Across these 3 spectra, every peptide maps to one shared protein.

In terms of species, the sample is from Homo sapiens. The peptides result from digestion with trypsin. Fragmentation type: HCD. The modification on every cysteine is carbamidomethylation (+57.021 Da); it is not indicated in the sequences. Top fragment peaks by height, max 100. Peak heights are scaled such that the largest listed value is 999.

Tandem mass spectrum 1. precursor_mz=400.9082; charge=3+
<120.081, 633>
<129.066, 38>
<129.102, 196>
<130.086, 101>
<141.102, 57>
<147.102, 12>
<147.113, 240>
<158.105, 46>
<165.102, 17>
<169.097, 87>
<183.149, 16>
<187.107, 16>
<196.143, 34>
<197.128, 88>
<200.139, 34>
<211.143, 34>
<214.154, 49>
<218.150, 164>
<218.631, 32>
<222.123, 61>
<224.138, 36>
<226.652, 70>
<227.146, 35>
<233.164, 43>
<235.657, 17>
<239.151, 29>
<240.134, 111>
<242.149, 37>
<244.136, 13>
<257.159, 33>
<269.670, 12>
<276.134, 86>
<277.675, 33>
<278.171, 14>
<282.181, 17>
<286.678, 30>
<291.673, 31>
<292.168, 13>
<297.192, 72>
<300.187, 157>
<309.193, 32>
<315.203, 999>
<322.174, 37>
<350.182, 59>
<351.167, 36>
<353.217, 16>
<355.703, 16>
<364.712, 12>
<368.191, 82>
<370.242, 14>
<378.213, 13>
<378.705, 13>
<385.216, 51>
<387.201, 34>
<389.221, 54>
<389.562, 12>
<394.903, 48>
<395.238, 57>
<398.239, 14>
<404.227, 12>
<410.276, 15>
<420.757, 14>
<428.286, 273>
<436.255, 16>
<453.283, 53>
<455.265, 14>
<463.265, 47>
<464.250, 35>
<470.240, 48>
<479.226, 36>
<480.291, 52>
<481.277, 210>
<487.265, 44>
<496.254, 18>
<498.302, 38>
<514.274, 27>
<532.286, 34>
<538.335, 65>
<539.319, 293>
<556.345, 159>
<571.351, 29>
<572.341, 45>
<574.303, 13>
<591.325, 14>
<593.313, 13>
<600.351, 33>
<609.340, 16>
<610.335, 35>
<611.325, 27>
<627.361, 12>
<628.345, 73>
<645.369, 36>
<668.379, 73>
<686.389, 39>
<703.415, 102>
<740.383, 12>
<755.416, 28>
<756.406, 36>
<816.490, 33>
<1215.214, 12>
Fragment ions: [(147.113, "y1 +K"), (218.150, "y2 +A"), (315.203, "y3 +P"), (158.105, "y3^2+"), (428.286, "y4 +L"), (556.345, "y5 +Q"), (703.415, "y6 +F"), (816.490, "y7 +L"), (257.159, "b2 +QK"), (385.216, "b3 +Q"), (498.302, "b4 +L"), (645.369, "b5 +F"), (129.102, "y1-H2O"), (130.086, "y1-NH3"), (200.139, "y2-H2O"), (297.192, "y3-H2O"), (410.276, "y4-H2O"), (539.319, "y5-NH3"), (686.389, "y6-NH3"), (239.151, "b2-H2O"), (240.134, "b2-NH3"), (120.081, "b2-H2O^2+"), (368.191, "b3-NH3"), (480.291, "b4-H2O"), (481.277, "b4-NH3"), (627.361, "b5-H2O"), (628.345, "b5-NH3"), (755.416, "b6-H2O"), (756.406, "b6-NH3"), (378.213, "b6-H2O^2+"), (378.705, "b6-NH3^2+"), (394.903, "parent-H2O^3+"), (395.238, "parent-NH3^3+"), (141.102, "internal-PA-CO"), (169.097, "internal-PA"), (183.149, "internal-LP-CO"), (211.143, "internal-LP"), (214.154, "internal-QL-CO"), (242.149, "internal-QL"), (276.134, "internal-FQ"), (282.181, "internal-LPA"), (370.242, "internal-KQL"), (389.221, "internal-QLF")]
Leading candidate: QKQLFQLPAK
Confidence: 0.99

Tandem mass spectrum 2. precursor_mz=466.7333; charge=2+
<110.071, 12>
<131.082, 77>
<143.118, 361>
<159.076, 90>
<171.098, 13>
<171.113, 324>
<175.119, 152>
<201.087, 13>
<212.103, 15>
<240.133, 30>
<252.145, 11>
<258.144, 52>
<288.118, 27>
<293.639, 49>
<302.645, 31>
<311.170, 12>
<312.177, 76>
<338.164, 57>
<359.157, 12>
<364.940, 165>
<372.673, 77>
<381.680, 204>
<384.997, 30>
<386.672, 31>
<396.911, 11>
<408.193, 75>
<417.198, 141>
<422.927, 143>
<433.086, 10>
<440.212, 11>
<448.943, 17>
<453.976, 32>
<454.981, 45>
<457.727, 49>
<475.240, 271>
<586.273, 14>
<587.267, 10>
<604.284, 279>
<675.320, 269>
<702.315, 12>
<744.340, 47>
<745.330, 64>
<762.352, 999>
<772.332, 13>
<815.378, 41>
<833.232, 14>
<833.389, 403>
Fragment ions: [(175.119, "y1 +R"), (312.177, "y2 +H"), (475.240, "y3 +Y"), (604.284, "y4 +E"), (302.645, "y4^2+"), (675.320, "y5 +A"), (338.164, "y5^2+"), (762.352, "y6 +S"), (381.680, "y6^2+"), (833.389, "y7 +A"), (417.198, "y7^2+"), (171.113, "b2 +VA"), (258.144, "b3 +S"), (586.273, "y4-H2O"), (293.639, "y4-H2O^2+"), (744.340, "y6-H2O"), (745.330, "y6-NH3"), (372.673, "y6-H2O^2+"), (815.378, "y7-H2O"), (408.193, "y7-H2O^2+"), (240.133, "b3-H2O"), (311.170, "b4-H2O"), (440.212, "b5-H2O"), (143.118, "a2"), (457.727, "parent-H2O^2+"), (131.082, "internal-AS-CO"), (159.076, "internal-AS"), (201.087, "internal-AE"), (288.118, "internal-SAE"), (359.157, "internal-ASAE"), (110.071, "imm H")]
Leading candidate: VASAEYHR
Confidence: 0.99

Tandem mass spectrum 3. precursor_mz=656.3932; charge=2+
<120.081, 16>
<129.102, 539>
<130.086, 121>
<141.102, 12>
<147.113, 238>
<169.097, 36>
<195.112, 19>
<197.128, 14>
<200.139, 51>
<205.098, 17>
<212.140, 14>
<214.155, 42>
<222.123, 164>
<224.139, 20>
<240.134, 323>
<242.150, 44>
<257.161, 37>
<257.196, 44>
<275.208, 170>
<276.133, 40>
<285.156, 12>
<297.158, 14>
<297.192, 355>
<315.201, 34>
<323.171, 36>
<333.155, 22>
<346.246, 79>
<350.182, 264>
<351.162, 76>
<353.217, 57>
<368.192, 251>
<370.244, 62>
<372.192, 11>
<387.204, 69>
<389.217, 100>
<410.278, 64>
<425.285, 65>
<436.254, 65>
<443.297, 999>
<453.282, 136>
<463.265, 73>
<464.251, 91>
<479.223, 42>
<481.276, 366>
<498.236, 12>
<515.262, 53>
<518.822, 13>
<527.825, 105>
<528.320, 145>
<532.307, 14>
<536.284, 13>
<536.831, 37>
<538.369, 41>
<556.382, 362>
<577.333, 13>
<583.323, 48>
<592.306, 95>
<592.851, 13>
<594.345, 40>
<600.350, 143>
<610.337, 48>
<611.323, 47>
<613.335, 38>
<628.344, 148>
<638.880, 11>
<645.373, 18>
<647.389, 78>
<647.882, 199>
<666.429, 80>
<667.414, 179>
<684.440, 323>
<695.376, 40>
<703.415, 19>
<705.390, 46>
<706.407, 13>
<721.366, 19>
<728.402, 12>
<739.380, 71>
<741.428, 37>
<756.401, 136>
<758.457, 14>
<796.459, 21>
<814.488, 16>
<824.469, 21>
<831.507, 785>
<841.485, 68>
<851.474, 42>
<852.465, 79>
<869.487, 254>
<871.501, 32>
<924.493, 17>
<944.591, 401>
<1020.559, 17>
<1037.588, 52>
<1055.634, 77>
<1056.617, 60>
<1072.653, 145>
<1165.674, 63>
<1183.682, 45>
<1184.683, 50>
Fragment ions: [(147.113, "y1 +K"), (275.208, "y2 +K"), (346.246, "y3 +A"), (443.297, "y4 +P"), (556.382, "y5 +L"), (684.440, "y6 +Q"), (831.507, "y7 +F"), (944.591, "y8 +L"), (1072.653, "y9 +Q"), (536.831, "y9^2+"), (240.134, "b2 +[Gln->pyro-Glu]-QK"), (368.192, "b3 +Q"), (481.276, "b4 +L"), (628.344, "b5 +F"), (756.401, "b6 +Q"), (869.487, "b7 +L"), (1165.674, "b10 +PAK"), (129.102, "y1-H2O"), (130.086, "y1-NH3"), (257.196, "y2-H2O"), (425.285, "y4-H2O"), (667.414, "y6-NH3"), (814.488, "y7-NH3"), (1055.634, "y9-NH3"), (528.320, "y9-NH3^2+"), (222.123, "b2-H2O"), (350.182, "b3-H2O"), (351.162, "b3-NH3"), (463.265, "b4-H2O"), (464.251, "b4-NH3"), (610.337, "b5-H2O"), (611.323, "b5-NH3"), (739.380, "b6-NH3"), (851.474, "b7-H2O"), (852.465, "b7-NH3"), (1020.559, "b9-NH3"), (212.140, "a2"), (453.282, "a4"), (600.350, "a5"), (647.389, "parent-H2O^2+"), (647.882, "parent-NH3^2+"), (141.102, "internal-PA-CO"), (169.097, "internal-PA"), (200.139, "internal-AK"), (214.155, "internal-QL-CO"), (242.150, "internal-QL"), (257.161, "internal-KQ"), (276.133, "internal-FQ"), (297.192, "internal-PAK"), (370.244, "internal-KQL"), (389.217, "internal-QLF"), (410.278, "internal-LPAK"), (120.081, "imm F")]
Leading candidate: [Gln->pyro-Glu]-QKQLFQLPAKK
Confidence: 0.99

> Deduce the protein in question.
Mortality factor 4-like protein 2 (MORF4L2, Q15014).

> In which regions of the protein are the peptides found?
QKQLFQLPAK (143-152), QKQLFQLPAKK (143-153), VASAEYHR (278-285).

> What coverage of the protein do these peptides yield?
7% of the protein: 19 of 288 residues.